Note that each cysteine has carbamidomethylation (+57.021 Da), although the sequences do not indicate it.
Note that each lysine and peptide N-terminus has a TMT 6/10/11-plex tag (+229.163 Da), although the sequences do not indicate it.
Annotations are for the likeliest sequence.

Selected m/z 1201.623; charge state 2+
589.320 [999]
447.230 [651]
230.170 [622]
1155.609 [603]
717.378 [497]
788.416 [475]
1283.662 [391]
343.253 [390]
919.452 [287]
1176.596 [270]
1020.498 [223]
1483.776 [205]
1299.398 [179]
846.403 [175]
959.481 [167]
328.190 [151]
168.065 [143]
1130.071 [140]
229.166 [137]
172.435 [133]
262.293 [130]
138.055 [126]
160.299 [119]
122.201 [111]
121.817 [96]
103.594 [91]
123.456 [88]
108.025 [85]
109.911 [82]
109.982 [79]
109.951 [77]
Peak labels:
whole tag: 230.17
b1: 343.25
y5: 447.23
b3: 589.32
b4: 717.38
b5: 788.42
y9: 846.40
b6: 919.45
y10: 959.48
b7: 1020.50
y12: 1155.61
b9: 1176.60
y14: 1283.66
y16: 1483.78
Assignment: IMDQAMTVGAPVIGLNDSGGAR - very high, 99%
Modifications: only the fixed ones | Molecular formula: C98[13C]4H173N28[15N]O33S2 | Theoretical neutral mass: 2401.2297 Da | Matched intensity: 75% | Bonds covered: 12 of 21 | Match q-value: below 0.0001 | Source protein: Propionyl-CoA carboxylase beta chain, mitochondrial (PCCB, A0ABI7ZH36) | Location: 236-257 | Protein's organism: Felis catus | Neutral mass: 2401.231 Da | Order not fixed by the main ion series: M2-D3, P11-V12, G14-D17, S18-R22

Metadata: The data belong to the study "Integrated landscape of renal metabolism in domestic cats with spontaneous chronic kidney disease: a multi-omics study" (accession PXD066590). Species of origin: Felis catus. Conditions of this sample: material: kidney cortex. The enzyme used for digestion was trypsin. Note that the instrument was Orbitrap Fusion Lumos.